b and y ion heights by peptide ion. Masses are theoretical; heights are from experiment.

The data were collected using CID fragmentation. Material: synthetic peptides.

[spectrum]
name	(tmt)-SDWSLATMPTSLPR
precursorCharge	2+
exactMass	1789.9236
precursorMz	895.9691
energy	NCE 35
      mass  intensity        ion
--------------------------------
  272.1717          4         y2
  317.2022          6         b1
  385.2558          2         y3
  401.2180          2       y7++
  432.2292         98         b2
  472.2878          4         y4
  487.2604          5       y9++
  573.3355          3         y5
  618.3085         20         b3
  670.3882         50         y6
  705.3405         37         b4
  801.4287         31         y7
  818.4246         46         b5
  902.4764         35         y8
  973.5135         69         y9
  990.5094         36         b7
 1086.5975         32        y10
 1121.5498         34         b8
 1173.6296         45        y11
 1218.6027          2         b9
 1319.6503          3        b10
 1359.7090        100        y12
 1406.6824          4        b11
 1474.7358         14        y13
 1519.7664          7        b12
 1616.8192          4        b13

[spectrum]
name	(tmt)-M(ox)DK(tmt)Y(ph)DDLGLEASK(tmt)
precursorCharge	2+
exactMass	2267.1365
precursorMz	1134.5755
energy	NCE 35
      mass  intensity        ion
--------------------------------
  376.2757         14         y1
  377.2056          3         b1
  463.3078         11         y2
  473.7922          1       y7++
  492.2325          9         b2
  531.3057          1       y8++
  534.3448         23         y3
  588.8191          1       y9++
  663.3875         10         y4
  710.3339          2      y10++
  718.3326          1       b7++
  776.4716          8         y5
  803.3854          3       b9++
  833.4930         18         y6
  849.4904          5         b3
  867.9067          4      b10++
  888.9629         40      y11++
  903.4253          3      b11++
  946.5771        100         y7
 1061.6040         72         y8
 1092.5201         11         b4
 1176.6310         11         y9
 1207.5470         33         b5
 1322.5740         45         b6
 1419.6606          3        y10
 1435.6581          9         b7
 1492.6796          2         b8
 1605.7635          5         b9
 1734.8062         11        b10
 1776.9185         18        y11
 1805.8433          6        b11
 1891.9454          4        y12
 1892.8754          3        b12

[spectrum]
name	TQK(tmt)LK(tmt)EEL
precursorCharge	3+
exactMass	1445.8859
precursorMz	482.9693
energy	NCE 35
      mass  intensity        ion
--------------------------------
  230.1135         27         b2
  261.1445          5         y2
  294.1894         39       b3++
  350.7314          7       b4++
  390.1871         34         y3
  430.7682         11       y5++
  529.3604         73       b5++
  587.3714          9         b3
  593.8817        100       b6++
  609.3971         86       y6++
  658.4030         12       b7++
  747.4450         11         y4
  860.5291          7         y5

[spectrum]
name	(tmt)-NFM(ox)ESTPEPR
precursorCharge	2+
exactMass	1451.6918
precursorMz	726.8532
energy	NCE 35
      mass  intensity        ion
--------------------------------
  272.1717        100         y2
  686.3468         80         y6
  767.3596         20         b4
  955.4393         20         b6
 1181.5345        100         b8

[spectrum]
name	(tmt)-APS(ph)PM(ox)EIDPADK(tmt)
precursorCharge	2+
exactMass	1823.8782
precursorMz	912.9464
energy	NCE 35
      mass  intensity        ion
--------------------------------
  301.2073         11         b1
  376.2757         27         y1
  491.3027          3         y2
  565.2584          4         b3
  630.8208          1       y9++
  659.3926        100         y4
  714.3200         12      y10++
  762.8464         11      y11++
  774.4195         11         y5
  809.3466          5         b5
  887.5035          7         y6
  938.3892          3         b6
 1016.5461          3         y7
 1051.4733          7         b7
 1166.5002         45         b8
 1260.6343         32         y9
 1334.5901          2        b10
 1427.6327          4        y10
 1449.6171         12        b11
 1524.6854          8        y11

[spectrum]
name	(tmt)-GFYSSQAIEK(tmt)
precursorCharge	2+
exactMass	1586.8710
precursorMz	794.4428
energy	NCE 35
      mass  intensity        ion
--------------------------------
  287.1917         15         b1
  376.2757        100         y1
  434.2601         44         b2
  452.7687          2       y6++
  505.3183         89         y2
  577.8163          2       y8++
  597.3234         60         b3
  618.4024         58         y3
  684.3555         44         b4
  689.4395         69         y4
  771.3875         47         b5
  817.4981         23         y5
  899.4460         79         b6
  904.5301         60         y6
  970.4832         92         b7
  991.5621         89         y7
 1083.5673         78         b8
 1154.6255         56         y8
 1212.6099         82         b9
 1301.6938         15         y9

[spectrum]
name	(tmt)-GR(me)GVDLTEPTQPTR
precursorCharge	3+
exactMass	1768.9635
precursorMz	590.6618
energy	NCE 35
      mass  intensity        ion
--------------------------------
  175.1190          1         y1
  229.1579          1       b2++
  257.6686          2       b3++
  307.2028          3       b4++
  350.1928          5       y6++
  364.7163        100       b5++
  373.2194          7         y3
  421.2583          4       b6++
  457.3084          2         b2
  471.7821          8       b7++
  501.2780          3         y4
  514.3299          4         b3
  536.3034         41       b8++
  579.2935          7      y10++
  584.8298         10       b9++
  602.3256          3         y5
  613.3983          2         b4
  635.3536          4      b10++
  699.3784         58         y6
  728.4252          3         b5
  798.4332          6      b13++
  828.4210          6         y7
  841.5093          1         b6
  929.4687          6         y8
  942.5570          1         b7
 1042.5527         31         y9
 1071.5996          5         b8

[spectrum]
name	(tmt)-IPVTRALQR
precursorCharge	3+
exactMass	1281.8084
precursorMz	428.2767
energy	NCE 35
      mass  intensity        ion
--------------------------------
  175.1190         25         y1
  303.1775          9         y2
  322.2036          2       y5++
  343.2543         71         b1
  372.7274          3       y6++
  398.7657         34       b5++
  416.2616         31         y3
  422.2616         27       y7++
  434.2843          7       b6++
  440.3070          3         b2
  470.7880         66       y8++
  487.2987         40         y4
  490.8264         41       b7++
  539.3754         36         b3
  554.8557        100       b8++
  640.4232          7         b4
  980.6454          2         b7

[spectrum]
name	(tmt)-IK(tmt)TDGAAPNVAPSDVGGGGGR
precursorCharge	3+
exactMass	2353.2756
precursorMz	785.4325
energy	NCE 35
      mass  intensity        ion
--------------------------------
  230.6168          1       y6++
  401.2836          1       b3++
  403.2048          1         y5
  429.7068          7      y10++
  458.7970         73       b4++
  460.2263         11         y6
  465.2254          1      y11++
  487.3078          7       b5++
  522.8263         32       b6++
  558.3448         87       b7++
  559.2947         33         y7
  606.8713          7       b8++
  620.3074         19      y14++
  655.8260          3      y15++
  663.8927         48       b9++
  674.3217          4         y8
  691.3445          4      y16++
  700.5121          4         b2
  713.4269         33      b10++
  748.9455         54      b11++
  761.3536          6         y9
  840.9879          3      b13++
  858.4064        100        y10
  898.5013         15      b14++
  916.5868          6         b4
  929.4435         43        y11
  948.0356          4      b15++
  976.5463          1      b16++
 1006.5215          2      y20++
 1028.5120          9        y12
 1044.6454         10         b6
 1090.5892          2      b20++
 1115.6825         41         b7
 1142.5549          5        y13
 1239.6077         25        y14
 1310.6448          3        y15
 1425.8466          2        b10
 1438.7034         14        y17
 1496.8837          4        b11